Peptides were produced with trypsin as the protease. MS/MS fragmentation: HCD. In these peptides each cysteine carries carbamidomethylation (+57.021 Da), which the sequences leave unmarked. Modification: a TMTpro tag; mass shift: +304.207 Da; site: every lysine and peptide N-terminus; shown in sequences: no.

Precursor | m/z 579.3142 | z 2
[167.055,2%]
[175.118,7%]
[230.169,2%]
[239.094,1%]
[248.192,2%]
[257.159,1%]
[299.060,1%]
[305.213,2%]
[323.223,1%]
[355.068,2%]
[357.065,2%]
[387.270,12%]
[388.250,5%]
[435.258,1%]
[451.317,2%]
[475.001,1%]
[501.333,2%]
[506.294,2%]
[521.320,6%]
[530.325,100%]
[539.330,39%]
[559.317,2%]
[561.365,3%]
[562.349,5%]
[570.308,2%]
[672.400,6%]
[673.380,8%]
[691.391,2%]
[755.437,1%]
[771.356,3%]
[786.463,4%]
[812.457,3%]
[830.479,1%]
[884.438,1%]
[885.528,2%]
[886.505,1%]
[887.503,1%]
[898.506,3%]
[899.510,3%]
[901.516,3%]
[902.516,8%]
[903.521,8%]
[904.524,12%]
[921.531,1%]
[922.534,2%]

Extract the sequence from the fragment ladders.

The precursor has m/z 579.3142 and charge 2+, which gives a neutral mass of 1156.614 Da.

y ions in order from the C-terminus, measured from water plus a proton (19.018):
y1 175.118: +156.100 = R
y3 387.270: +212.152 = maybe L/I + V; order not shown
y5 559.317: +172.047 = maybe D + G; order not shown
y6 672.400: +113.083 = L/I
From: last y ion; to: whole peptide (MH+); difference: 485.22 = T(+79.97) with the terminal +304.21

Reading from the N-terminal end, the b series starts at a proton (1.007):
b 771.356: +770.349 = a gap, left open
b 884.438: +113.082 = L/I
Remaining mass between the last b ion and MH+ - H2O: 255.17 = maybe R + V; order not shown

Joining the ladders at b 884.438 and y 175.118: 99.07 = V

What the steps support is T[Phospho]L[gap 172.047]LVR; they leave the rest open. Each L may be isoleucine.

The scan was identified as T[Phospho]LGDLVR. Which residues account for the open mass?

172.047: GD, 172.048 by calculation
Peptide mass: 1156.618 Da (calculated).

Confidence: confident, 99%
Peak labels: 175.12 y(1), 387.27 y(3), 559.32 y(5), 672.40 y(6), 771.36 b(4), 884.44 b(5), 257.16 y(2)-NH3, 501.33 b(2)-H3PO4, 673.38 b(4)-H3PO4, 786.46 b(5)-H3PO4, 885.53 b(6)-H3PO4, 530.33 p-H3PO4^2, 570.31 p-H2O^2, 305.21 intact tag